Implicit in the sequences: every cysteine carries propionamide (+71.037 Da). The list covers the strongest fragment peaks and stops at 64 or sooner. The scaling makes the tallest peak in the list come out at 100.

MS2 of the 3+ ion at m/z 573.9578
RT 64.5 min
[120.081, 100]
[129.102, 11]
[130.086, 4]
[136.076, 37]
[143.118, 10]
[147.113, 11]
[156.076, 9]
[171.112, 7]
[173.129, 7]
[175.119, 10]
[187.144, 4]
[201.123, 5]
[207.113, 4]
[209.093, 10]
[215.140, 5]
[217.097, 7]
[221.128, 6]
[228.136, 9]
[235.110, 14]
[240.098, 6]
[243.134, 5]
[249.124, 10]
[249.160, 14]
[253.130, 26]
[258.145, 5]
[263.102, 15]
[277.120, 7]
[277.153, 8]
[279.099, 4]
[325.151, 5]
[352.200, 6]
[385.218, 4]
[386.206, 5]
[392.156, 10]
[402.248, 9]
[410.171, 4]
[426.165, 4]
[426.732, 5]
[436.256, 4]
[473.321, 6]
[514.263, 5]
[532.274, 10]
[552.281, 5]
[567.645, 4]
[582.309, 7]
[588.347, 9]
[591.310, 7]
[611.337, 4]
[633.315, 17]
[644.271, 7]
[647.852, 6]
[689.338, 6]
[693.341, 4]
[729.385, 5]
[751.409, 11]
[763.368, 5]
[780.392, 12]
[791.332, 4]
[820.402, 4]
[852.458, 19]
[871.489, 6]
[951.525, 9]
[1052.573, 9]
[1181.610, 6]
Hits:
1) FDYIETVTYDGLKR (confidence 99%)
Mods: none
Formula: C79H118N18O25
Theoretical neutral mass: 1718.8516 Da
Backbone bonds with an ion: 10 of 13
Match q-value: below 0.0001
From protein: Low-density lipoprotein receptor-related protein 2 (LRP2, F1N6H1)
Residues: 579-592
Matched peaks:
imm F 120.081
imm Y 136.076
internal GL-CO 143.118
internal GL 171.112
internal TV-CO 173.129
y1 175.119
internal TV 201.123
internal IE-CO 215.140
a2 235.110
internal IE 243.134
internal YI-CO 249.160
b2 263.102
internal YI 277.153
internal DY 279.099
b3 426.165
y7^2 426.732
y4 473.321
y10-H2O^2 582.309
y5 588.347
y10^2 591.310
y11^2 647.852
y12^2 729.385
y6 751.409
y7 852.458
y8 951.525
y9 1052.573
y10 1181.610

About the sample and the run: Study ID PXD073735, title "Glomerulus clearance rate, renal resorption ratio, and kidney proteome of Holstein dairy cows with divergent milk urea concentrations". Taxon: Bos taurus. Sample conditions: strain: German Holstein; material: kidney cortex and medulla; medium: total mixed ration, 15% crude protein. Protein cleavage by trypsin. Acquired on Q Exactive HF.